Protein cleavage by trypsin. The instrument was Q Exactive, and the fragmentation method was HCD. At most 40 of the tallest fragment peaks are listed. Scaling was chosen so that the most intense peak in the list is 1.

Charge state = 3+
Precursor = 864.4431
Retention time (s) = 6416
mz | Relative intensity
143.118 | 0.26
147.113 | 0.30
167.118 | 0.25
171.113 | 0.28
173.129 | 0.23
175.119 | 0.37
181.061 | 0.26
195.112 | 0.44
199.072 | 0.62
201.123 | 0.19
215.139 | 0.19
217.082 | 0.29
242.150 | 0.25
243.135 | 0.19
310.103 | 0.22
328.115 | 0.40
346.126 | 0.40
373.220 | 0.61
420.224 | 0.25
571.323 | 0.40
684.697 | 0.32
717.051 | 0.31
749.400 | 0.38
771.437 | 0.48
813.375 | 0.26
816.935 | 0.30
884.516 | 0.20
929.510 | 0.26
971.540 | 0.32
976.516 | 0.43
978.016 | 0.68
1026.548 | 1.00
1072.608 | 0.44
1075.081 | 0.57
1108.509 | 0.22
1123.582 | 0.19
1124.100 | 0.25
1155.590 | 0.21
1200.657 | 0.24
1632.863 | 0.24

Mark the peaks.
| m/z | ion |
|---|---|
| 175.119 | y1 +R |
| 373.220 | y3 +TP |
| 771.437 | y7 |
| 884.516 | y8 +I |
| 971.540 | y9 +S |
| 1072.608 | y10 +T |
| 1200.657 | y11 +Q |
| 1632.863 | y15 |
| 816.935 | y15 2+ |
| 929.510 | y17 2+ +PQ |
| 978.016 | y18 2+ +P |
| 1026.548 | y19 2+ +P |
| 1075.081 | y20 2+ +P |
| 1123.582 | y21 2+ +P |
| 749.400 | y21 3+ |
| 217.082 | b2 +(ac)-SS |
| 346.126 | b3 +E |
| 199.072 | b2-H2O |
| 328.115 | b3-H2O |
| 813.375 | b8-H2O |
| 143.118 | IG-CO internal |
| 167.118 | PP-CO internal |
| 171.113 | IG internal |
| 173.129 | SI-CO internal |
| 195.112 | PP internal |
| 201.123 | SI internal |
| 420.224 | PPPQ internal |

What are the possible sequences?
(ac)-SSEPPPPPQPPTHQTSIGLLDTPR (0.99)